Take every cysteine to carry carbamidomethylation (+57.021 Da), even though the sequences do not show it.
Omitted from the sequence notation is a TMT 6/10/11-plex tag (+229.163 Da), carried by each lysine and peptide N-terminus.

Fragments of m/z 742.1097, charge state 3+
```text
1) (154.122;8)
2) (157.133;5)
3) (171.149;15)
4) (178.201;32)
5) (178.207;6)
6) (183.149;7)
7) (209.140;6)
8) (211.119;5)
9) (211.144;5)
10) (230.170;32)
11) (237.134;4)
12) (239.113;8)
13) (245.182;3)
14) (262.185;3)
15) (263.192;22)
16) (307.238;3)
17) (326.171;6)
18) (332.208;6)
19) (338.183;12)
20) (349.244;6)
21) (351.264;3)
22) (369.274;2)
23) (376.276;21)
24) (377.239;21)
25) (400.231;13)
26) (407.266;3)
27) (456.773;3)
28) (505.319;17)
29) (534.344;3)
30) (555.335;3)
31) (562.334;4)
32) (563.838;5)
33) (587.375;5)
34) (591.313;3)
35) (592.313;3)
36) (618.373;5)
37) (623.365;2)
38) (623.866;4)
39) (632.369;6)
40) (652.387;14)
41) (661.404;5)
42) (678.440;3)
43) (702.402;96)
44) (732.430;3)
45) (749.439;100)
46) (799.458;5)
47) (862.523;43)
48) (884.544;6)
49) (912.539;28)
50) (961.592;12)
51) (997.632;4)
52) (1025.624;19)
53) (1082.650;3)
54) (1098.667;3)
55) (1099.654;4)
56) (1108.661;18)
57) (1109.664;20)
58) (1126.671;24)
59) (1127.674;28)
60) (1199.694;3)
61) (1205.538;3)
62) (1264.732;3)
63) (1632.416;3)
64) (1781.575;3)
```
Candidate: FPLDPLITHVLPFEK
Confidence: high, 99%
Next best: none
PTMs: only the fixed ones; Mass error: -0.0 ppm; Explained intensity: 77%; Bonds covered: 13 of 14
Matched peaks:
```text
1) (154.122;8) [unassigned]
2) (157.133;5) [unassigned]
3) (171.149;15) [unassigned]
4) (178.201;32) [unassigned]
5) (178.207;6) [unassigned]
6) (183.149;7) [int(PL-CO)]
7) (209.140;6) [int(HV-CO)]
8) (211.119;5) [int(TH-CO)]
9) (211.144;5) [int(PL)]
10) (230.170;32) [tag ion]
11) (237.134;4) [int(HV)]
12) (239.113;8) [int(TH)]
13) (245.182;3) [unassigned]
14) (262.185;3) [unassigned]
15) (263.192;22) [unassigned]
16) (307.238;3) [unassigned]
17) (326.171;6) [int(PLD)]
18) (332.208;6) [unassigned]
19) (338.183;12) [int(THV)]
20) (349.244;6) [a1]
21) (351.264;3) [unassigned]
22) (369.274;2) [unassigned]
23) (376.276;21) [y1]
24) (377.239;21) [b1]
25) (400.231;13) [unassigned]
26) (407.266;3) [unassigned]
27) (456.773;3) [unassigned]
28) (505.319;17) [y2]
29) (534.344;3) [unassigned]
30) (555.335;3) [unassigned]
31) (562.334;4) [int(PLITH)]
32) (563.838;5) [unassigned]
33) (587.375;5) [b3]
34) (591.313;3) [unassigned]
35) (592.313;3) [unassigned]
36) (618.373;5) [unassigned]
37) (623.365;2) [b9-H2O++]
38) (623.866;4) [unassigned]
39) (632.369;6) [b9++]
40) (652.387;14) [y3]
41) (661.404;5) [int(PLITHV)]
42) (678.440;3) [unassigned]
43) (702.402;96) [b4]
44) (732.430;3) [unassigned]
45) (749.439;100) [y4]
46) (799.458;5) [b5]
47) (862.523;43) [y5]
48) (884.544;6) [a6]
49) (912.539;28) [b6]
50) (961.592;12) [y6]
51) (997.632;4) [a7]
52) (1025.624;19) [b7]
53) (1082.650;3) [unassigned]
54) (1098.667;3) [unassigned]
55) (1099.654;4) [unassigned]
56) (1108.661;18) [b8-H2O]
57) (1109.664;20) [b8-H2O 13C]
58) (1126.671;24) [b8]
59) (1127.674;28) [b8 13C]
60) (1199.694;3) [y8]
61) (1205.538;3) [unassigned]
62) (1264.732;3) [unassigned]
63) (1632.416;3) [unassigned]
64) (1781.575;3) [unassigned]
```

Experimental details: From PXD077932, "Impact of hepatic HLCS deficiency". The analysed material came from Mus musculus. Conditions of this sample: run type: fraction series; material: liver; genotype: Hlcs floxed; time: 24 h fasted; tmt mix: eGFP-injected control and iCre-injected Hlcs liver knockout; fraction: 22. Protease used: trypsin. The instrument was Orbitrap Fusion Lumos, and the fragmentation method was HCD.